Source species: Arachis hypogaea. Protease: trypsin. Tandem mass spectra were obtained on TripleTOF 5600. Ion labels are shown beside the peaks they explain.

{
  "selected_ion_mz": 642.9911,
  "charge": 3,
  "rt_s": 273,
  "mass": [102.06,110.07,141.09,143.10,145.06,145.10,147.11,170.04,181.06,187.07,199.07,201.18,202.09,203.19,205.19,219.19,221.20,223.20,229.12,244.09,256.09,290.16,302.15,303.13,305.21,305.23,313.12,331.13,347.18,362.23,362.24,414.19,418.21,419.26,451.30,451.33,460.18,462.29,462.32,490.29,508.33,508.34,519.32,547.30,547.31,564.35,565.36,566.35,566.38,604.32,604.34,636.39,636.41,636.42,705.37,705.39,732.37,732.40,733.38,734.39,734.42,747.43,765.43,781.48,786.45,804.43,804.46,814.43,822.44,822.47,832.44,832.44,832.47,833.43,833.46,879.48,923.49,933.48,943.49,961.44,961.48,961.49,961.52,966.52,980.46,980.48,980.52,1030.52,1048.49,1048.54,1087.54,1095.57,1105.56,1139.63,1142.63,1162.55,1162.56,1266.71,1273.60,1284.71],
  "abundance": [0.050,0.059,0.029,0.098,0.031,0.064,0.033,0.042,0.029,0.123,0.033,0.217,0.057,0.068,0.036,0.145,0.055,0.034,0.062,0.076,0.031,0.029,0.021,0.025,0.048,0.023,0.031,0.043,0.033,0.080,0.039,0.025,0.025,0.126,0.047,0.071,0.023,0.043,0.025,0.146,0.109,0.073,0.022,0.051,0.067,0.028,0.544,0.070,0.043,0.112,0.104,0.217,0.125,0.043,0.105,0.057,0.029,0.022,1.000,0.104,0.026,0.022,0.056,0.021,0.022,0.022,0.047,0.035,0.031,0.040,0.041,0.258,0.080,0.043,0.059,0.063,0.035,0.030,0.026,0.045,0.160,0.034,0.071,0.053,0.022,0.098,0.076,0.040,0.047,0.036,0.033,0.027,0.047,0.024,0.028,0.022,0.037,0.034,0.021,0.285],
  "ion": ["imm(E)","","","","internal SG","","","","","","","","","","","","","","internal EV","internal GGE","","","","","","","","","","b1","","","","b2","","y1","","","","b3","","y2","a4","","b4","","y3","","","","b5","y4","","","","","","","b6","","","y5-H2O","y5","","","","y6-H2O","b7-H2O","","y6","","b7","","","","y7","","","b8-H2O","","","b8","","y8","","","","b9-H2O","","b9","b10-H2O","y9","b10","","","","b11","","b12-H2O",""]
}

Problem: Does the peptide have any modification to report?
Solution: Yes. To be listed: an iTRAQ 8-plex tag on the N-terminus and an iTRAQ 8-plex tag on K16.

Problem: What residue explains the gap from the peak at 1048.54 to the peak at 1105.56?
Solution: The spacing of 57.02 matches glycine (G), whose residue mass is 57.02.

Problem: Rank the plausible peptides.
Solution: (itraq8)-GGAGGEVESGGEAGGK(itraq8)
Confidence: high, 99%

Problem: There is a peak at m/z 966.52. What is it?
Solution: You are looking at y8 at m/z 966.52, which corresponds to the last 8 residues (SGGEAGGK), charge 1+.

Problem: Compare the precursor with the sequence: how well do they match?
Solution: Compared with the calculated m/z (643.0041), the error amounts to -20.2 ppm.